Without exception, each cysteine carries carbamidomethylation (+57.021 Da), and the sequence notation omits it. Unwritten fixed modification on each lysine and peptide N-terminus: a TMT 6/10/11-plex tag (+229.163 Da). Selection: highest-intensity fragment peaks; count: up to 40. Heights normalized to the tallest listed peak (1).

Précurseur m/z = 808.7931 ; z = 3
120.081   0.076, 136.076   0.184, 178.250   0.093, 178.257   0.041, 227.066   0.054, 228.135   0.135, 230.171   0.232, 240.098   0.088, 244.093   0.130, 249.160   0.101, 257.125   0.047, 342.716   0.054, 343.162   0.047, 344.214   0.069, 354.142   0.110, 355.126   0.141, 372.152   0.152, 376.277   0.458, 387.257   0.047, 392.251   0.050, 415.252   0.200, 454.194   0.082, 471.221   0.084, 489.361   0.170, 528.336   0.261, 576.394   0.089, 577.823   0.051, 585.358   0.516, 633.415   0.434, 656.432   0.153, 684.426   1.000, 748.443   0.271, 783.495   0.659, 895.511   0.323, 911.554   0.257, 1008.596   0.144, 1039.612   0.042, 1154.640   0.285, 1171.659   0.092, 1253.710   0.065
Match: NAIGVVQQDVYLFDGSIK
Est. probability: 0.99
Mods: only the fixed ones
Monoisotopic mass: 2423.3466 Da
Precursor mass error: +4.5 ppm
Bonds covered: 17 of 17
Protein's organism: Desulfitobacterium hafniense
Neutral mass: 2423.357 Da
Order not shown by the fragments: none
Annotated peaks:
| m/z | ion |
|---|---|
| 376.277 | y(1) |
| 489.361 | y(2) |
| 576.394 | y(3) |
| 633.415 | y(4) |
| 748.443 | y(5) |
| 895.511 | y(6) |
| 1008.596 | y(7) |
| 1171.659 | y(8) |
| 344.214 | b(1) |
| 415.252 | b(2) |
| 528.336 | b(3) |
| 585.358 | b(4) |
| 684.426 | b(5) |
| 783.495 | b(6) |
| 911.554 | b(7) |
| 1039.612 | b(8) |
| 1154.640 | b(9) |
| 1253.710 | b(10) |
| 577.823 | y(8)-NH3++ |
| 387.257 | a(2) |
| 656.432 | a(5) |
| 228.135 | int. VQ |
| 244.093 | int. QD |
| 257.125 | int. QQ |
| 343.162 | int. QDV |
| 372.152 | int. QQD |
| 471.221 | int. VQQD |
| 120.081 | imm F |
| 136.076 | imm Y |
| 230.171 | cleaved tag |

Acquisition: Sample species: Desulfitobacterium hafniense DCB-2. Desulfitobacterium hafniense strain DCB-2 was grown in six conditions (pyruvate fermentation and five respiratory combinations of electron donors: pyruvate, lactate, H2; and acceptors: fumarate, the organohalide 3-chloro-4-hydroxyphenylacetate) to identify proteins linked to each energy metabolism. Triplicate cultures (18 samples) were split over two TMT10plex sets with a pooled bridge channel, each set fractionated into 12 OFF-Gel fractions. Experimental condition: strain: DCB-2; material: cells; extract: OFF-Gel peptide fraction; fraction: 01. Cleavage enzyme: trypsin. Mass spectrometer: Orbitrap Fusion Lumos. Fragmentation method: HCD.